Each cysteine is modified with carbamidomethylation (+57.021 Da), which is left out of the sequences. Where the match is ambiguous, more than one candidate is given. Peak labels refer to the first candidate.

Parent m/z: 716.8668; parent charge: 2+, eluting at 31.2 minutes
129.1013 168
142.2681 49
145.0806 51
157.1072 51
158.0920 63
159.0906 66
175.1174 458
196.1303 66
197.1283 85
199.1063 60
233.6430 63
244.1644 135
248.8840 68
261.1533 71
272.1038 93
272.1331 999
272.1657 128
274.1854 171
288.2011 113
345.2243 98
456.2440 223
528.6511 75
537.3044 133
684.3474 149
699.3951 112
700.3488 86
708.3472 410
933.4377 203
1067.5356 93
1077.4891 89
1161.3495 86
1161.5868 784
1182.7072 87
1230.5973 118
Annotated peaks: y_1-H2O = 157.1072; y_1-NH3 = 158.0920; y_1 = 175.1174; b_2 = 272.1331; precursor-NH3^2 = 708.3472; b_9-NH3 = 1067.5356; y_10 = 1161.5868
Plausible peptides:
* RDPFRDSPLSSR (60%)
Precursor neutral mass: 1431.719 Da

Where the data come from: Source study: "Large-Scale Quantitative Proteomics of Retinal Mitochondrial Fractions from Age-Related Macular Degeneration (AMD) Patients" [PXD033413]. Source organism: Homo sapiens. Proteolysis was carried out with trypsin. Acquisition instrument: Orbitrap Fusion Lumos.